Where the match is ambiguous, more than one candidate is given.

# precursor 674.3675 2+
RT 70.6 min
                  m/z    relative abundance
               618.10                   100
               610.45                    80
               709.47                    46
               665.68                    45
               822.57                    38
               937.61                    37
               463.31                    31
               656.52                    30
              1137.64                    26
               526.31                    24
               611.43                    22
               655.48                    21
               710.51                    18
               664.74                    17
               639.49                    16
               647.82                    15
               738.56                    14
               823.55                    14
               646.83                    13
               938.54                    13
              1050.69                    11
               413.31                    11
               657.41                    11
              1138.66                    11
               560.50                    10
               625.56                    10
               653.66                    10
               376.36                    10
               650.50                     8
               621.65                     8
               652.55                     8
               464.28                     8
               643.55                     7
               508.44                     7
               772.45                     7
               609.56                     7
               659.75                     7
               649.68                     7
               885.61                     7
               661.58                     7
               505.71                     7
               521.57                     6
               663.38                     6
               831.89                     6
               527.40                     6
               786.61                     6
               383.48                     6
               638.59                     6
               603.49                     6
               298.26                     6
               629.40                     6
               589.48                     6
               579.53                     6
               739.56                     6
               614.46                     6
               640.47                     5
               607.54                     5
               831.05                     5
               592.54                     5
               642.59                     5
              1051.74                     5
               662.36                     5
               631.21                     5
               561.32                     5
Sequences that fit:
* LPSLDLVFSSNR [0.99]
Mass error: +0.8 ppm; Intensity explained: 67%; Bonds covered: 9 of 11; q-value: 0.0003; Taxon: Mus musculus
Fragment annotation:
mz,ion
298.26,b3
376.36,y3
383.48,a4
463.31,y4
464.28,y4 M+1
508.44,b5-H2O
526.31,b5
527.40,b5 M+1
560.50,y10-H2O²⁺
610.45,y5
611.43,y5 M+1
618.10,y11²⁺
639.49,b6
640.47,b6 M+1
665.68,precursor-H2O²⁺
709.47,y6
710.51,y6 M+1
738.56,b7
739.56,b7 M+1
822.57,y7
823.55,y7 M+1
885.61,b8
937.61,y8
938.54,y8 M+1
1050.69,y9
1051.74,y9 M+1
1137.64,y10
1138.66,y10 M+1

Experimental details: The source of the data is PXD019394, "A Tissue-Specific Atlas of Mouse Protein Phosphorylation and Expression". The sample was taken from Mus musculus. Tissue protein extracts separated by SDS-PAGE (65 µg), gel slices digested in-gel with trypsin; phosphopeptides enriched by SCX fractionation and IMAC; LC-MS/MS on LTQ-Velos-Orbitrap. Recorded for this sample: run type: fraction series; material: brain; extract: whole proteome, in-gel tryptic digest; fraction: 1. The digestion used trypsin. Fragment ions were generated by CID. Fragments were measured at unit resolution, so match them within 0.5 m/z.